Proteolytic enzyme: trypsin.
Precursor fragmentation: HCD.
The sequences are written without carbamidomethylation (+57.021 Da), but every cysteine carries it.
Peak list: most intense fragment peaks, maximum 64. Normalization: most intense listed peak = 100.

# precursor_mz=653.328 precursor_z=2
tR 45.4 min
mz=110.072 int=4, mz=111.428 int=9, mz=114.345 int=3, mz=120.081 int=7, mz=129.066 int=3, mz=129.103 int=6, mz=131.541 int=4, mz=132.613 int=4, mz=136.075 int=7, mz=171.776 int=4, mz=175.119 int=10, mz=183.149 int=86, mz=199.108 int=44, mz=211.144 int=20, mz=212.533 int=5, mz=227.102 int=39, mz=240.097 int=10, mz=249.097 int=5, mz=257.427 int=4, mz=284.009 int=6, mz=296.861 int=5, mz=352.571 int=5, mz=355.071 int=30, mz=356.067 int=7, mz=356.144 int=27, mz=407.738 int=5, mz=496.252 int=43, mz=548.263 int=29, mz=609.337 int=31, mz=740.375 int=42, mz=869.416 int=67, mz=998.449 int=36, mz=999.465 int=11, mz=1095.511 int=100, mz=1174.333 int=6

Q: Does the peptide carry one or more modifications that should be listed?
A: No reportable modification.

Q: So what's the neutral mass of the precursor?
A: 1304.641 Da; that is (m/z − 1.00728) times 2.

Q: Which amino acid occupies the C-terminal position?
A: That is arginine (R).

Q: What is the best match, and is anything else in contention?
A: PLPEEMLSYAR (prob. 0.99)

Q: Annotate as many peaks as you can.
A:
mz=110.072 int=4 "unassigned", mz=111.428 int=9 "unassigned", mz=114.345 int=3 "unassigned", mz=120.081 int=7 "unassigned", mz=129.066 int=3 "unassigned", mz=129.103 int=6 "unassigned", mz=131.541 int=4 "unassigned", mz=132.613 int=4 "unassigned", mz=136.075 int=7 "imm Y", mz=171.776 int=4 "unassigned", mz=175.119 int=10 "y1", mz=183.149 int=86 "a2", mz=199.108 int=44 "int PE-CO", mz=211.144 int=20 "b2", mz=212.533 int=5 "unassigned", mz=227.102 int=39 "int PE", mz=240.097 int=10 "unassigned", mz=249.097 int=5 "unassigned", mz=257.427 int=4 "unassigned", mz=284.009 int=6 "unassigned", mz=296.861 int=5 "unassigned", mz=352.571 int=5 "unassigned", mz=355.071 int=30 "unassigned", mz=356.067 int=7 "unassigned", mz=356.144 int=27 "int PEE", mz=407.738 int=5 "unassigned", mz=496.252 int=43 "y4", mz=548.263 int=29 "y9++", mz=609.337 int=31 "y5", mz=740.375 int=42 "y6", mz=869.416 int=67 "y7", mz=998.449 int=36 "y8", mz=999.465 int=11 "unassigned", mz=1095.511 int=100 "y9", mz=1174.333 int=6 "unassigned"